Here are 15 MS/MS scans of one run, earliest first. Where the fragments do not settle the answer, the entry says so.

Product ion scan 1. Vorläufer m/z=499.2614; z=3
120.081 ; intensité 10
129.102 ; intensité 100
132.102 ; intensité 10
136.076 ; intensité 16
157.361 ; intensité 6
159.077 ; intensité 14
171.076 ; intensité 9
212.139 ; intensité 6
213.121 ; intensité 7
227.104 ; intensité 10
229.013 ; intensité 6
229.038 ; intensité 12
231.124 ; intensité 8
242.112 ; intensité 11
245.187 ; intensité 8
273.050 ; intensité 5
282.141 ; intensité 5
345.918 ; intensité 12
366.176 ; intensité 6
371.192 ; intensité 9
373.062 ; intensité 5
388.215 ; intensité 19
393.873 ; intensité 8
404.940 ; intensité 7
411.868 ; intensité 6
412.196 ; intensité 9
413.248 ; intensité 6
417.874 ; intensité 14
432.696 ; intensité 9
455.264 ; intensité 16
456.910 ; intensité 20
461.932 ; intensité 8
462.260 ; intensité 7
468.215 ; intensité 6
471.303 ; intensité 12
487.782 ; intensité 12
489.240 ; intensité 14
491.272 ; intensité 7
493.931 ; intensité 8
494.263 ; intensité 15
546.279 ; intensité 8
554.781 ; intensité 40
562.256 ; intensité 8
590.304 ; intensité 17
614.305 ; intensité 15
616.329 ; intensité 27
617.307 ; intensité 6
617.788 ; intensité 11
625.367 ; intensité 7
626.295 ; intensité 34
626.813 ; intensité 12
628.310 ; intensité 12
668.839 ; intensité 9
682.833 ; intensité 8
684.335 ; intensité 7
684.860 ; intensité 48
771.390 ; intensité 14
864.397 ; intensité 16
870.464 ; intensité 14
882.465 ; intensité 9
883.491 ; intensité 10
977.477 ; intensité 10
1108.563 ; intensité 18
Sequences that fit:
1. KTSAPEEQKHDLL, firm
Backbone bonds with an ion: 7 of 12 | Source protein: Protein piccolo (PCLO, Q9Y6V0) | Organism: Homo sapiens
Annotated peaks: {"y1": 132.102, "b2-H2O": 212.139, "b2-NH3": 213.121, "y2": 245.187, "int. HDL": 366.176, "b4-NH3": 371.192, "b4": 388.215, "y9-NH3(2+)": 546.279, "y9(2+)": 554.781, "y10(2+)": 590.304, "b6": 614.305, "b11-H2O(2+)": 617.307, "b11-NH3(2+)": 617.788, "y5": 625.367, "b11(2+)": 626.295, "b12(2+)": 682.833, "y12(2+)": 684.335, "y7": 882.465, "y9": 1108.563}

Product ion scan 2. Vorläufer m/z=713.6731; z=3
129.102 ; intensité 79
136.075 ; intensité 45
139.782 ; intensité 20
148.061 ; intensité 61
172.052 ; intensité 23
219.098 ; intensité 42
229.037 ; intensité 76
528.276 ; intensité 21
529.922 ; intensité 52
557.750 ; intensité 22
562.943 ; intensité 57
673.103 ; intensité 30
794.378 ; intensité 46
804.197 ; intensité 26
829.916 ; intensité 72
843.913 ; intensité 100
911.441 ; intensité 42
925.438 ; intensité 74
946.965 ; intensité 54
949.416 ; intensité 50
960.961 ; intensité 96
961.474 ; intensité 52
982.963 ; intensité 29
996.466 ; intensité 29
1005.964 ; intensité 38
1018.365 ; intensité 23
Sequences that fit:
1. KIGGSERC(+57.02)PRC(+57.02)SQAVYAAE, good
Backbone bonds with an ion: 7 of 18 | Source protein: Cysteine and glycine-rich protein 1 (CSRP1, P21291) | Organism: Homo sapiens
Annotated peaks: {"imm. Y": 136.075, "y1": 148.061, "y2": 219.098, "b14(2+)": 794.378, "b15(2+)": 843.913, "b16(2+)": 925.438, "y17(2+)": 949.416, "b17(2+)": 960.961, "y18(2+)": 1005.964}

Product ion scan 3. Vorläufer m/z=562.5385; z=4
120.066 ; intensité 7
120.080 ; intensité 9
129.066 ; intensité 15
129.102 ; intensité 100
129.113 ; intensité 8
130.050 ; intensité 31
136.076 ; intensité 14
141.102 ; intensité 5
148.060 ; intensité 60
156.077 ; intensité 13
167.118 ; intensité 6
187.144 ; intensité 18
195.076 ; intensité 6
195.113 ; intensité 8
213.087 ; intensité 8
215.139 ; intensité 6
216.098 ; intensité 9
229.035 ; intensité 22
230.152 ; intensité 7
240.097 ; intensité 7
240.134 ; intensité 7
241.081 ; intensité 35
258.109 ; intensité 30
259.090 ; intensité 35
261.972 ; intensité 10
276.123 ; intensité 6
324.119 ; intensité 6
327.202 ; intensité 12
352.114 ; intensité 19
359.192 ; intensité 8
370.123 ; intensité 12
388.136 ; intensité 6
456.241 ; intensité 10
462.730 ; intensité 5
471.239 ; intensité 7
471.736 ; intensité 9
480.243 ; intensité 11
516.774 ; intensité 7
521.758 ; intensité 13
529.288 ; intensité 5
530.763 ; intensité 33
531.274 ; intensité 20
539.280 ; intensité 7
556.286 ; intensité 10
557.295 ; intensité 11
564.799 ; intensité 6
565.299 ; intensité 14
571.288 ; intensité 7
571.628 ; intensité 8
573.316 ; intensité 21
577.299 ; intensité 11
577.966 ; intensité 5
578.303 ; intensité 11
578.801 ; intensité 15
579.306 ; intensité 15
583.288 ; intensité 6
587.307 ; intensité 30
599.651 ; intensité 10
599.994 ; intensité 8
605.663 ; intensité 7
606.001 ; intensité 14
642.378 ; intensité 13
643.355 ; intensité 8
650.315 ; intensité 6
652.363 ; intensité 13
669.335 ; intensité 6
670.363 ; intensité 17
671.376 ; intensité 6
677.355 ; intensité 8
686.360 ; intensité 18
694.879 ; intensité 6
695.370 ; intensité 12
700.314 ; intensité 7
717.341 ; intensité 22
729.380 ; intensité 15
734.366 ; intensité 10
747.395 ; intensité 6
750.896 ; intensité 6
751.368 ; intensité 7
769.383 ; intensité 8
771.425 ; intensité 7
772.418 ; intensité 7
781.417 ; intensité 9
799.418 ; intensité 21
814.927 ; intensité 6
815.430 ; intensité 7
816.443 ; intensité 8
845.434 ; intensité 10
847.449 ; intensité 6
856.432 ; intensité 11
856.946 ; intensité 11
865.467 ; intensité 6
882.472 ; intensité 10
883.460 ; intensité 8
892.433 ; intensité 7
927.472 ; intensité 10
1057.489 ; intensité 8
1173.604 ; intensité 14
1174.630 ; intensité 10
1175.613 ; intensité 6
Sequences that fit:
1. KTETQEKNTLPTKETIEQE, firm
Backbone bonds with an ion: 12 of 18 | Source protein: Thymosin beta-10 (TMSB10, P63313) | Organism: Homo sapiens
Annotated peaks: {"y1-H2O": 130.050, "y1": 148.060, "b2": 230.152, "y2-H2O": 258.109, "y2-NH3": 259.090, "y2": 276.123, "int. PTK": 327.202, "b3": 359.192, "y3-NH3": 388.136, "b8-H2O(2+)": 471.239, "b8-NH3(2+)": 471.736, "b8(2+)": 480.243, "b9-H2O(2+)": 521.758, "b9(2+)": 530.763, "int. PTKET": 557.295, "b15(3+)": 577.299, "b10-H2O(2+)": 578.303, "b10-NH3(2+)": 578.801, "b10-NH3(2+) 13C": 579.306, "b10(2+)": 587.307, "b12-H2O(2+)": 677.355, "b12(2+)": 686.360, "b6-NH3": 700.314, "b6": 717.341, "b14(2+)": 814.927, "b14(2+) 13C": 815.430, "b7": 845.434, "b15-H2O(2+)": 856.432, "b15-NH3(2+)": 856.946, "b15(2+)": 865.467, "y9-NH3": 1057.489, "b10": 1173.604}

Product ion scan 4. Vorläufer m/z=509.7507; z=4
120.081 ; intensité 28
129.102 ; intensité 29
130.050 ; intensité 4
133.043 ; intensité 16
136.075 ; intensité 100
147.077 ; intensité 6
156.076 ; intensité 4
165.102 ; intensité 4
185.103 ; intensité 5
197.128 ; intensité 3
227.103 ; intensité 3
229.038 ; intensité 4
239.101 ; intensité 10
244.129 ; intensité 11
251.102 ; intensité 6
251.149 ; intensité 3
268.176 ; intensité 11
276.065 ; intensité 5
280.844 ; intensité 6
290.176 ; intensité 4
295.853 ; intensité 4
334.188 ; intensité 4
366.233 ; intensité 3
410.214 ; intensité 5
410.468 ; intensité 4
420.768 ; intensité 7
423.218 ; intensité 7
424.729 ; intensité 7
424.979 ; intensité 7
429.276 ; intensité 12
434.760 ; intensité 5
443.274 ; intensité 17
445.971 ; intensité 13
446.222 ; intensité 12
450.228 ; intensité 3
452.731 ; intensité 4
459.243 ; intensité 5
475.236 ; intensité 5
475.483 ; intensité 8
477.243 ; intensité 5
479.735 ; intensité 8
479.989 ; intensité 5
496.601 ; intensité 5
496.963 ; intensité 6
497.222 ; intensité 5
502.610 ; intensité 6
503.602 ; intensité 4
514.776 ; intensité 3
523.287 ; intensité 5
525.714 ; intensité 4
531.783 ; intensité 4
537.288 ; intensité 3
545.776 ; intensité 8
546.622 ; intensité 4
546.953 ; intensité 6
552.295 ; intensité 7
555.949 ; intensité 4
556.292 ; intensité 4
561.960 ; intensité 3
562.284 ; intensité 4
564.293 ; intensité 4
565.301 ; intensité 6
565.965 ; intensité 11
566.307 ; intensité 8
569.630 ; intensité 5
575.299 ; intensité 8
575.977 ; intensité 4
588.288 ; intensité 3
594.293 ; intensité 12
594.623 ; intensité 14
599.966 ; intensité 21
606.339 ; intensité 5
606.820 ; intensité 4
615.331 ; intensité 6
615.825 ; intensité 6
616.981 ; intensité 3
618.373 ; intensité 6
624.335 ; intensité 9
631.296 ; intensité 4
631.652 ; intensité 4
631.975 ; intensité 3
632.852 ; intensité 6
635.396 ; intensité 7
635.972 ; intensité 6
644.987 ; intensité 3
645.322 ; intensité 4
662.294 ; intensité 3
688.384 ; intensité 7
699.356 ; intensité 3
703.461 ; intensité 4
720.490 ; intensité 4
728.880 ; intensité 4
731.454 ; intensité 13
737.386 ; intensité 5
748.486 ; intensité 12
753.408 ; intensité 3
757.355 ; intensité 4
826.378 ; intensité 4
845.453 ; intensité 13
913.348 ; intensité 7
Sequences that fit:
1. KRPPGVLHC(+57.02)TTKFC(+57.02)DYG, good
Backbone bonds with an ion: 7 of 16 | Source protein: 2',3'-cyclic-nucleotide 3'-phosphodiesterase (CNP, P09543) | Organism: Homo sapiens
Annotated peaks: {"imm. F": 120.081, "imm. C(cam)": 133.043, "imm. Y": 136.075, "y2": 239.101, "b2-NH3": 268.176, "b8(3+)": 295.853, "b7-NH3(2+)": 366.233, "b8-NH3(2+)": 434.760, "b8(2+)": 443.274, "b9-NH3(2+)": 514.776, "b9(2+)": 523.287, "b10-NH3(2+)": 565.301, "b15(3+)": 599.966, "b11-H2O(2+)": 615.331, "b11-NH3(2+)": 615.825, "b6-NH3": 618.373, "b11(2+)": 624.335, "b6": 635.396, "b12(2+)": 688.384, "a7": 720.490, "b7-NH3": 731.454, "b7": 748.486, "b13-NH3(2+)": 753.408}

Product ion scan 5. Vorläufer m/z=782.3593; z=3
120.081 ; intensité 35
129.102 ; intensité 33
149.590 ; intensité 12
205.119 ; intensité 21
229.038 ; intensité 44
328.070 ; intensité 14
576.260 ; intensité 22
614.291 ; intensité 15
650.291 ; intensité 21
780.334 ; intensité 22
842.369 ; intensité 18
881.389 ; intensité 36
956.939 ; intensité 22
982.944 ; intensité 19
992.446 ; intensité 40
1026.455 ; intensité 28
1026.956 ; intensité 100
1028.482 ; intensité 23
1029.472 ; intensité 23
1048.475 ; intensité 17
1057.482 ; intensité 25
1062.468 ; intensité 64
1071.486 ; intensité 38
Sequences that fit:
1. KSSSADFGTFNTSQSHQTASAVS, tentative
Annotated peaks: {"imm. F": 120.081, "y2": 205.119, "b6": 576.260, "y13-H2O(2+)": 650.291, "b9": 881.389, "b19-H2O(2+)": 982.944, "b20-H2O(2+)": 1026.455, "b20-NH3(2+)": 1026.956, "b10": 1028.482, "b21-NH3(2+)": 1062.468}

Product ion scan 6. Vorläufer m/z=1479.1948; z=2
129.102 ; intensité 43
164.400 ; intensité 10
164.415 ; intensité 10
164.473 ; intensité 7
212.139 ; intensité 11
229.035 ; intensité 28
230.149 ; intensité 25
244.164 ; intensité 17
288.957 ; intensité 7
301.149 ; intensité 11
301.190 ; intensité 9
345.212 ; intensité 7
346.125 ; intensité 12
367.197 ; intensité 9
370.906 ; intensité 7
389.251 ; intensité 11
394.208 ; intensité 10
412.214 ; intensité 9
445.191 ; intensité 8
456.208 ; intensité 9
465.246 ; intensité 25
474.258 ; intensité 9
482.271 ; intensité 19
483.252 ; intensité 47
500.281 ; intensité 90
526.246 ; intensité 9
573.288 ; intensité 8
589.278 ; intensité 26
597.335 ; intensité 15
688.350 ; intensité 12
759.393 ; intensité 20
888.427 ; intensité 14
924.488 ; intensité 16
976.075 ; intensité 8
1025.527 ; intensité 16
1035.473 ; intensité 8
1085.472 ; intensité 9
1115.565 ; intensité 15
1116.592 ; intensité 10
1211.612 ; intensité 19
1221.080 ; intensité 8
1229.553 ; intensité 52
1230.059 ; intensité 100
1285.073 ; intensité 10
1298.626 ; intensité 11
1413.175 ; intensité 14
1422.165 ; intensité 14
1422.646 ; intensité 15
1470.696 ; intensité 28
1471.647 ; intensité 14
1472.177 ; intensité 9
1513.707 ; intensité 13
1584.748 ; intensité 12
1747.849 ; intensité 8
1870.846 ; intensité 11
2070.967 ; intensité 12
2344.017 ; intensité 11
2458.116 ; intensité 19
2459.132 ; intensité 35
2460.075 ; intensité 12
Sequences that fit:
1. KATAQPPTETGESSQAEENIEAVDETKP, firm
Backbone bonds with an ion: 17 of 27 | Source protein: Neuromodulin (GAP43, P17677) | Organism: Homo sapiens
Annotated peaks: {"int. TK-H2O": 212.139, "int. TK": 230.149, "y2": 244.164, "int. TAQ": 301.149, "b3": 301.190, "y3": 345.212, "int. DET": 346.125, "int. AQPP": 394.208, "int. VDET": 445.191, "y4": 474.258, "b5-H2O": 482.271, "b5-NH3": 483.252, "b5": 500.281, "y5": 589.278, "b6": 597.335, "y6": 688.350, "y7": 759.393, "y8": 888.427, "b9": 924.488, "b10": 1025.527, "b20(2+)": 1035.473, "y10": 1115.565, "b12": 1211.612, "y23(2+)": 1229.553, "y23(2+) 13C": 1230.059, "y24-NH3(2+)": 1285.073, "b13": 1298.626, "b27-NH3(2+)": 1413.175, "p-NH3(2+)": 1470.696, "b15": 1513.707, "b16": 1584.748, "y22-NH3": 2344.017, "y23": 2458.116, "y23 13C": 2459.132}

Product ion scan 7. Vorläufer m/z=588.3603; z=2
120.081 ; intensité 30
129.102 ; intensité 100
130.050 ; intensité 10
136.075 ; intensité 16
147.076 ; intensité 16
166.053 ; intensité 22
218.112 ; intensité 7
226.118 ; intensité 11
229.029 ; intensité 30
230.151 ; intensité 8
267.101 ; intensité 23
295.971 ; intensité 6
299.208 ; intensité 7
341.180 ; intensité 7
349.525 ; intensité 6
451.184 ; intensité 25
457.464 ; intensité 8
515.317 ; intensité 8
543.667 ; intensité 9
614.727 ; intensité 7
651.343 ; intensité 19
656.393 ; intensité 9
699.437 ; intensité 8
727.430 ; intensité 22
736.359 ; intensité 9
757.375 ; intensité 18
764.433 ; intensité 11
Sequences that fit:
1. KGILLFGTKAQ, firm
Backbone bonds with an ion: 5 of 10 | Source protein: Very long-chain specific acyl-CoA dehydrogenase, mitochondrial (ACADVL, P49748) | Organism: Homo sapiens
Annotated peaks: {"imm. F": 120.081, "y1-NH3": 130.050, "y1": 147.076, "y2": 218.112, "b3": 299.208, "b10(2+)": 515.317, "y6": 651.343, "y7": 764.433}

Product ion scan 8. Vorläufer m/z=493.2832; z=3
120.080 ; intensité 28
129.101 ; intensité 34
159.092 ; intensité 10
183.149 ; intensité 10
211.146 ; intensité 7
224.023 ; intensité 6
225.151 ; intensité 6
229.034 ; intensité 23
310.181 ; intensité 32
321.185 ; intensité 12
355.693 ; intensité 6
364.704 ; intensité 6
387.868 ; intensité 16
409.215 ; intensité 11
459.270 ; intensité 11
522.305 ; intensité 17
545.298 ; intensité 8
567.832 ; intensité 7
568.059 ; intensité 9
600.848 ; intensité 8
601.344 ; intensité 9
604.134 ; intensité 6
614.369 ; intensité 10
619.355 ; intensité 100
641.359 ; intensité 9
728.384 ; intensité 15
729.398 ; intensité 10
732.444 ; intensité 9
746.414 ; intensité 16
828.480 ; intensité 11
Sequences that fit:
1. KVTTQTSLPLFRS, good
Backbone bonds with an ion: 4 of 12 | Source protein: Sorting nexin-1 (SNX1, Q13596) | Organism: Homo sapiens
Annotated peaks: {"imm. F": 120.080, "b2-NH3": 211.146, "y5(2+)": 310.181, "b6-H2O(2+)": 321.185, "b7-H2O(2+)": 364.704, "y3": 409.215, "y4": 522.305, "y5-H2O": 601.344, "y5": 619.355, "b6-H2O": 641.359, "b7-H2O": 728.384, "y6": 732.444, "b7": 746.414}

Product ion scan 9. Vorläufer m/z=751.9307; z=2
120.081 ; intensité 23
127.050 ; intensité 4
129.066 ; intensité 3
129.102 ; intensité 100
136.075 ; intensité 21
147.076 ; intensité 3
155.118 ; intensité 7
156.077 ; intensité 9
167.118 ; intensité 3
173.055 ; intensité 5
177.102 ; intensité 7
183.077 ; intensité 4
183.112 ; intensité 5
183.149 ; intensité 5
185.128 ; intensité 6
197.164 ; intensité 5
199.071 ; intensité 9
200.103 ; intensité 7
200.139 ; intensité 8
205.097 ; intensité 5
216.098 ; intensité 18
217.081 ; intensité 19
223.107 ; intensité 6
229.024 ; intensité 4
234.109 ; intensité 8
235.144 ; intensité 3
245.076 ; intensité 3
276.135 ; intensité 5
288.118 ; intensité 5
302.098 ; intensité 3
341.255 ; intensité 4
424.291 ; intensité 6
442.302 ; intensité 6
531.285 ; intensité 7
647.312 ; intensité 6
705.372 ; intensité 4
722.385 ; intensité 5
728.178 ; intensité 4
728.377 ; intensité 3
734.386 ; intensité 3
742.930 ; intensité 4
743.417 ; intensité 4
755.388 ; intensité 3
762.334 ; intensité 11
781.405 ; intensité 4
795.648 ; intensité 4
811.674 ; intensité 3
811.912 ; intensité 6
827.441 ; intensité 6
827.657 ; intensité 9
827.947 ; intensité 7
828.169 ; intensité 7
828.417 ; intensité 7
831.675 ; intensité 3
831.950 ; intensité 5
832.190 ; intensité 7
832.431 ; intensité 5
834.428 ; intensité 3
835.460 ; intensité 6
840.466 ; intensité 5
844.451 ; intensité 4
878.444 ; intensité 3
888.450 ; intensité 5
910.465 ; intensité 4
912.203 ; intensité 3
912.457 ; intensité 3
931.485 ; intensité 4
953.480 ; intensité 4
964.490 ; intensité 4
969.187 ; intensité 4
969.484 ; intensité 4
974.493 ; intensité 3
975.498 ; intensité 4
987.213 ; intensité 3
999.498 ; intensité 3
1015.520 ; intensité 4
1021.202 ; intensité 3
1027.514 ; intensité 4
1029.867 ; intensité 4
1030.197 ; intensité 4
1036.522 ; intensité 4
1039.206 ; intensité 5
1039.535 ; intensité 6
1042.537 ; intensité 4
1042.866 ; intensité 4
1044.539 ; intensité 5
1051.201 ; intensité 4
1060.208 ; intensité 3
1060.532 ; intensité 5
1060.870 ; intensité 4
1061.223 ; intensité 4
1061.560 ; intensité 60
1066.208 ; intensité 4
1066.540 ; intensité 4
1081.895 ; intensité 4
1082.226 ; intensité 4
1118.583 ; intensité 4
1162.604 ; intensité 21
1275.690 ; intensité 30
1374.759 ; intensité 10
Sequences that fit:
1. KVLTPELYAELRA, firm
Backbone bonds with an ion: 6 of 12 | Source protein: Creatine kinase B-type (CKB, P12277) | Organism: Homo sapiens
Annotated peaks: {"imm. Y": 136.075, "b3": 341.255, "b4-H2O": 424.291, "b4": 442.302, "y9(2+)": 531.285, "y6": 722.385, "p-H2O(2+)": 742.930, "p-NH3(2+)": 743.417, "y7": 835.460, "y9-NH3": 1044.539, "y9": 1061.560, "y10": 1162.604, "y11": 1275.690, "y12": 1374.759}

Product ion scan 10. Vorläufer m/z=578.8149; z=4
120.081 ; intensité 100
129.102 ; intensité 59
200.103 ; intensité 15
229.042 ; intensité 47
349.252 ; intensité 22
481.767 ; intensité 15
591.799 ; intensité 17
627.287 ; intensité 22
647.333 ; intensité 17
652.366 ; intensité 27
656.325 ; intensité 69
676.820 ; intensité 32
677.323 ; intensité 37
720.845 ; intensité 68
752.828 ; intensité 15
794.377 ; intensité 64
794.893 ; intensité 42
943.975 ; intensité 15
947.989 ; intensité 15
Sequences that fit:
1. KLKELIFEETARFQPGYRS, tentative
Annotated peaks: {"imm. F": 120.081, "y10(2+)": 591.799, "y11(2+)": 656.325, "y12(2+)": 720.845, "y13(2+)": 794.377}

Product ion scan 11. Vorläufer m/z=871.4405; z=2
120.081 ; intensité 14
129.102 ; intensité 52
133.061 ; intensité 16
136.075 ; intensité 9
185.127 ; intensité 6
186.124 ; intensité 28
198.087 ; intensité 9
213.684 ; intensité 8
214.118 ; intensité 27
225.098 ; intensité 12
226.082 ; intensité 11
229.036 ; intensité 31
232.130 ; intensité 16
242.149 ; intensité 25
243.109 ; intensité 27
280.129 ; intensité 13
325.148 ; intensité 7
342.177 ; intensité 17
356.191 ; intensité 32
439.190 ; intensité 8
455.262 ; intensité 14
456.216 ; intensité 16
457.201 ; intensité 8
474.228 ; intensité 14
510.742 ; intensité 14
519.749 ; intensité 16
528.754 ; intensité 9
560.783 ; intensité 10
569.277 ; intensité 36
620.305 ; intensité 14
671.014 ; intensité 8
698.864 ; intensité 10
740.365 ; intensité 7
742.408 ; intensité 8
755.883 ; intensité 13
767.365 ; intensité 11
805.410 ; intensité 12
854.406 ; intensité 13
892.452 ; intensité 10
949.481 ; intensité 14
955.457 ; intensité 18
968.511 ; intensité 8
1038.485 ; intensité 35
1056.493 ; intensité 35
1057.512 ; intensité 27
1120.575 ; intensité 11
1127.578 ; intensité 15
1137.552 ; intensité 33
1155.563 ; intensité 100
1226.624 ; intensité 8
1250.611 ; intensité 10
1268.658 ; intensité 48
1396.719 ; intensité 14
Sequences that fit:
1. KFTAGDFSTTVIQNVN, firm
Backbone bonds with an ion: 10 of 15 | Source protein: V-type proton ATPase subunit D (ATP6V1D, Q9Y5K8) | Organism: Homo sapiens
Annotated peaks: {"imm. F": 120.081, "y1": 133.061, "y2-H2O": 214.118, "y2": 232.130, "int. IQ": 242.149, "int. QN": 243.109, "int. QNV": 342.177, "int. IQN": 356.191, "int. VIQN": 455.262, "y4-NH3": 457.201, "y4": 474.228, "b10-H2O(2+)": 519.749, "b10(2+)": 528.754, "b11-H2O(2+)": 569.277, "b6": 620.305, "b13(2+)": 698.864, "b14(2+)": 755.883, "b7": 767.365, "b15(2+)": 805.410, "b8": 854.406, "b9": 955.457, "b10-H2O": 1038.485, "b10": 1056.493, "a11": 1127.578, "b11-H2O": 1137.552, "b11": 1155.563, "b12": 1268.658, "b13": 1396.719}

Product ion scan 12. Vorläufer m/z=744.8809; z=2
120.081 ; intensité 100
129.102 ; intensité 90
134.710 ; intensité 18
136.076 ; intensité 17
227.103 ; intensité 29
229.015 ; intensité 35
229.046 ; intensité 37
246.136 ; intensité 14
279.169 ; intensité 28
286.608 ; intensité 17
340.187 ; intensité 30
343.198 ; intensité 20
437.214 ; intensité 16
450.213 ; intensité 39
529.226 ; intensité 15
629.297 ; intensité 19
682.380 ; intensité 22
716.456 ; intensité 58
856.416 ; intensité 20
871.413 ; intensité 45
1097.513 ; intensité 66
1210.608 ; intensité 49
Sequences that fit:
1. KDVPSSEQPELFL, good
Backbone bonds with an ion: 4 of 12 | Source protein: Serine/threonine-protein phosphatase 2A 56 kDa regulatory subunit epsilon isoform (PPP2R5E, Q16537) | Organism: Homo sapiens
Annotated peaks: {"imm. F": 120.081, "b2-NH3": 227.103, "y2": 279.169, "int. PEL": 340.187, "b3": 343.198, "int. PSSEQ": 529.226, "b8": 871.413, "b10": 1097.513, "b11": 1210.608}

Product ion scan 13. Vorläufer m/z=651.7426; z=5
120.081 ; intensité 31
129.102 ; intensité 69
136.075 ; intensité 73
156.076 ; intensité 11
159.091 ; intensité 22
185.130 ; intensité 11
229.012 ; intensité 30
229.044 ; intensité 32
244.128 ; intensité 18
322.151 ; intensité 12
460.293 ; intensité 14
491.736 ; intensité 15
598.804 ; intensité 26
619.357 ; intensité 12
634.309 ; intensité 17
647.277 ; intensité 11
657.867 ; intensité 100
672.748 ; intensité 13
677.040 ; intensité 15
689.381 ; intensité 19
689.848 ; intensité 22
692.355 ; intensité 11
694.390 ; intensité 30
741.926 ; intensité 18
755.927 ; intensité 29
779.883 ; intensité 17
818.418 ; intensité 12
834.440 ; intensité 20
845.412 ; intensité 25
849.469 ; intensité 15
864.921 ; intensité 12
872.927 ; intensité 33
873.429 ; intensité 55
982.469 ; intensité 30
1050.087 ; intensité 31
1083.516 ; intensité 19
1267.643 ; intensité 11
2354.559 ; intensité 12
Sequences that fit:
1. KAIFQTIQNRNPVWYQALTHGLNEEQR, good
Backbone bonds with an ion: 9 of 26 | Source protein: Importin-7 (IPO7, O95373) | Organism: Homo sapiens
Annotated peaks: {"imm. F": 120.081, "imm. Y": 136.075, "imm. W": 159.091, "b4": 460.293, "y8(2+)": 491.736, "y10(2+)": 598.804, "b11(2+)": 657.867, "b13(2+)": 755.927, "y13(2+)": 779.883, "y7": 845.412, "y14(2+)": 872.927, "y14(2+) 13C": 873.429, "y8": 982.469, "y9": 1083.516, "y11": 1267.643}

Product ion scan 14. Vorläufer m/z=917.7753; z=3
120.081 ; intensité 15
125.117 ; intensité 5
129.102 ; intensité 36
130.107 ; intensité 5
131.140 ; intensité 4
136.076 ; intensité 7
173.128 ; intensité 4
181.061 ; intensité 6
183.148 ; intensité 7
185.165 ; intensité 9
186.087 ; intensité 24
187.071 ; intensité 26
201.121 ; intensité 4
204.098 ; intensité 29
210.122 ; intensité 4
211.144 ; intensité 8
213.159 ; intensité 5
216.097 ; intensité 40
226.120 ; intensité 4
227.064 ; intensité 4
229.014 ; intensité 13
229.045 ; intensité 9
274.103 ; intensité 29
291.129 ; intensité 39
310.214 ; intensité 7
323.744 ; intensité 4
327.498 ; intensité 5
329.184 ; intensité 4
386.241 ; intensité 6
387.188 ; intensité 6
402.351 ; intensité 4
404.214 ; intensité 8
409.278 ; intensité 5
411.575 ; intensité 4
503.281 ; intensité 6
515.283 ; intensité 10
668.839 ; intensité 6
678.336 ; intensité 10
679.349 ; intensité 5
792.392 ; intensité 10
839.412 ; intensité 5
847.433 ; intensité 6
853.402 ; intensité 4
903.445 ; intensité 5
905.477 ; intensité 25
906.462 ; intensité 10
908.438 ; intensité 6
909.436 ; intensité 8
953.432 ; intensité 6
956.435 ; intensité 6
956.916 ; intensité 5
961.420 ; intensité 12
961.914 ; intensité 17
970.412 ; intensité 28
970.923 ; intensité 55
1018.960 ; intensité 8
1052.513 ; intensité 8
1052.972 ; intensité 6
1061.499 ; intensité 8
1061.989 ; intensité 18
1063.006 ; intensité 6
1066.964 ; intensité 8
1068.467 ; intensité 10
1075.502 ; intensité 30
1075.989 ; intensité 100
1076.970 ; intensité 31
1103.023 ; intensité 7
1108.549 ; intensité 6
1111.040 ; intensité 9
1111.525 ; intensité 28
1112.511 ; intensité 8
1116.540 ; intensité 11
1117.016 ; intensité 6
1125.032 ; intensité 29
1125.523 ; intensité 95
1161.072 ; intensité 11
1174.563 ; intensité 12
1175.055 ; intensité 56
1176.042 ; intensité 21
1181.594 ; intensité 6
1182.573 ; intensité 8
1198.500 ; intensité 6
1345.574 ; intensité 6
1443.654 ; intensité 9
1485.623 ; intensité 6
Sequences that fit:
1. KSAVEYNIFEGMEC(+57.02)HGSPLVVISQG, firm
Backbone bonds with an ion: 13 of 24 | Source protein: Dihydropyrimidinase-related protein 1 (CRMP1, Q14194) | Organism: Homo sapiens
Annotated peaks: {"imm. F": 120.081, "imm. Y": 136.076, "y2-H2O": 186.087, "y2-NH3": 187.071, "y2": 204.098, "y3-NH3": 274.103, "y3": 291.129, "int. PLV": 310.214, "int. ISQ": 329.184, "b4": 386.241, "y4-NH3": 387.188, "y4": 404.214, "y5": 503.281, "b5": 515.283, "b6": 678.336, "b7": 792.392, "b8": 905.477, "b17-H2O(2+)": 961.420, "b17-NH3(2+)": 961.914, "b17(2+)": 970.412, "b18(2+)": 1018.960, "b19-NH3(2+)": 1066.964, "b19(2+)": 1075.502, "b20(2+)": 1125.032, "b21(2+)": 1174.563, "b10": 1181.594}

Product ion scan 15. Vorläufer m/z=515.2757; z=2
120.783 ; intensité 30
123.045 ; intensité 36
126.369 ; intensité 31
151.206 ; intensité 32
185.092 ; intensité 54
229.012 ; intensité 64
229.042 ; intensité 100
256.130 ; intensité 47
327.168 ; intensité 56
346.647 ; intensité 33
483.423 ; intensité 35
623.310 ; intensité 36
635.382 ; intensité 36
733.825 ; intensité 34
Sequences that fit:
1. (+42.01)-AAAAELSLLE, good
Backbone bonds with an ion: 3 of 9 | Source protein: Eukaryotic translation elongation factor 1 epsilon-1 (EEF1E1, O43324) | Organism: Homo sapiens
Annotated peaks: {"b2": 185.092, "b3": 256.130, "b4": 327.168}

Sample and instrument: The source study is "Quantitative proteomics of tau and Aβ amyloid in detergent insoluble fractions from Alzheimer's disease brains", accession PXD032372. Sample origin: Homo sapiens. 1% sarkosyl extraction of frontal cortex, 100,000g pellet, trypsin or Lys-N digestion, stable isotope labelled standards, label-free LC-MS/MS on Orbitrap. Sample conditions: material: frontal cortex; clinical group: Alzheimer's disease. Peptides were produced with Lys-N as the protease. Recorded with HCD fragmentation (instrument: Orbitrap Eclipse).